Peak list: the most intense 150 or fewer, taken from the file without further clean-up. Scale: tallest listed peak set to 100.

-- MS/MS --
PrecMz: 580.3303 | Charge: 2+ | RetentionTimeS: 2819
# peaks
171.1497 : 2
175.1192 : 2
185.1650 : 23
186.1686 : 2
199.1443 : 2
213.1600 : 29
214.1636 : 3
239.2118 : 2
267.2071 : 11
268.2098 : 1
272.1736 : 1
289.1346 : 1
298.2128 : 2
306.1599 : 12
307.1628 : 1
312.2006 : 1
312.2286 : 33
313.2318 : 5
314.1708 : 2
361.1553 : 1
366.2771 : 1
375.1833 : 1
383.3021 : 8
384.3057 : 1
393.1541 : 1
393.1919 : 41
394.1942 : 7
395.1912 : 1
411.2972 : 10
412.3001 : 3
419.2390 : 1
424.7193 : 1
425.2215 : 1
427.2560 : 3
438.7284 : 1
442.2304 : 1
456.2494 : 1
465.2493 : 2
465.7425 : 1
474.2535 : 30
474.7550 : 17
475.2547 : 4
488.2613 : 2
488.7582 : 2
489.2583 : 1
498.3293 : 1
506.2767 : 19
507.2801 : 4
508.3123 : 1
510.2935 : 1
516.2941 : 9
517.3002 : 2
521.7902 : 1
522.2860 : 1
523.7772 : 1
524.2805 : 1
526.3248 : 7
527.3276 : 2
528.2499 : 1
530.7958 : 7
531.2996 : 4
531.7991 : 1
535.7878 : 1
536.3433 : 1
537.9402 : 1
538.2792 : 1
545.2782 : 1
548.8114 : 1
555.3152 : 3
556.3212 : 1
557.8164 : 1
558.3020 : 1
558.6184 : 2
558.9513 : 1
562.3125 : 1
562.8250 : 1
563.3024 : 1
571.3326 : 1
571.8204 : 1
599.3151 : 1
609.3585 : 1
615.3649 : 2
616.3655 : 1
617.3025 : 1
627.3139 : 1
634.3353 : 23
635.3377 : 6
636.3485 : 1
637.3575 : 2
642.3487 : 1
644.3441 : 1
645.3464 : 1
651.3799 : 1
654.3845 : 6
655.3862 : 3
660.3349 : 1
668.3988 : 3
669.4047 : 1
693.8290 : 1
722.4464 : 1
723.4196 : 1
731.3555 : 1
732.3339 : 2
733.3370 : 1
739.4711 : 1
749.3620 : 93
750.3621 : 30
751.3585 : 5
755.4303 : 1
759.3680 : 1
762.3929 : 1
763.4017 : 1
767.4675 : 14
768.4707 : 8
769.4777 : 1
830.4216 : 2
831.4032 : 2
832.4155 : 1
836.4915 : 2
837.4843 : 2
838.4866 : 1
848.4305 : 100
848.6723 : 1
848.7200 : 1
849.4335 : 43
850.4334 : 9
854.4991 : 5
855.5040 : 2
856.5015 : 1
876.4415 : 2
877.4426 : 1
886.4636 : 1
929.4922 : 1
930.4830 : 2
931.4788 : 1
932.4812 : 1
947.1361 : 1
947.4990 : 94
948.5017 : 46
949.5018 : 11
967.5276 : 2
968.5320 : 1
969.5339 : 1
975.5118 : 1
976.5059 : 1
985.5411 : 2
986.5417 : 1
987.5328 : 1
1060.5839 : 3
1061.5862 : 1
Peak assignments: y1+ (175.1192), y2+ (306.1599), y3+ (393.1919), y4+ (506.2767), y5+ (634.3353), y6+ (749.3620), y6++ (375.1833), y7+ (848.4305), y7++ (424.7193), y8+ (947.4990), y8++ (474.2535), y9+ (1060.5839), y9++ (530.7958), b2+ (213.1600), b3+ (312.2286), b4+ (411.2972), b5+ (526.3248), b6+ (654.3845), b7+ (767.4675), b8+ (854.4991), b9+ (985.5411), y2-NH3+ (289.1346), y4-H2O+ (488.2613), y5-NH3+ (617.3025), y6-H2O+ (731.3555), y6-NH3+ (732.3339), y7-H2O+ (830.4216), y7-NH3+ (831.4032), y8-H2O+ (929.4922), y8-H2O++ (465.2493), y8-NH3++ (465.7425), y9-H2O++ (521.7902), b5-H2O+ (508.3123), b6-NH3+ (637.3575), b8-H2O+ (836.4915), b9-H2O+ (967.5276), a2+ (185.1650), a4+ (383.3021), a5+ (498.3293), a7+ (739.4711), p-NH3++ (571.8204), internal VV-CO (171.1497), internal VV (199.1443), internal VVD (314.1708), internal LVVD (427.2560), internal VVDQ (442.2304), internal VDQL (456.2494), a2+ isotope (186.1686), b2+ isotope (214.1636), y2+ isotope (307.1628), b3+ isotope (313.2318), a4+ isotope (384.3057), y3+ isotope (394.1942), b4+ isotope (412.3001), y7++ isotope (425.2215), y8++ isotope (474.7550), y8++ 2nd isotope (475.2547), y4+ isotope (507.2801), b5+ isotope (527.3276), y9++ isotope (531.2996), y9++ 2nd isotope (531.7991), y5+ isotope (635.3377), b6+ isotope (655.3862), y6-NH3+ isotope (733.3370), y6+ isotope (750.3621), y6+ 2nd isotope (751.3585), b7+ isotope (768.4707), b7+ 2nd isotope (769.4777), y7+ isotope (849.4335), y7+ 2nd isotope (850.4334), b8+ isotope (855.5040), b8+ 2nd isotope (856.5015), y8+ isotope (948.5017), y8+ 2nd isotope (949.5018), b9-H2O+ isotope (968.5320), b9-H2O+ 2nd isotope (969.5339), b9+ isotope (986.5417), y9+ isotope (1061.5862)
Best hit: VLVVDQLSMR
Posterior probability: 0.99
Modified residues: none
Share of listed intensity explained: 91%
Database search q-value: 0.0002
Source protein: Syntaxin-binding protein 1 (STXBP1, P61764)
Species: Homo sapiens
Neutral mass: 1158.646 Da

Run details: Organism(s): Homo sapiens. Conditions of this sample: material: cerebral cortex; time: adult. The digesting enzyme was trypsin. Recorded with CID fragmentation (instrument: LTQ Orbitrap Velos).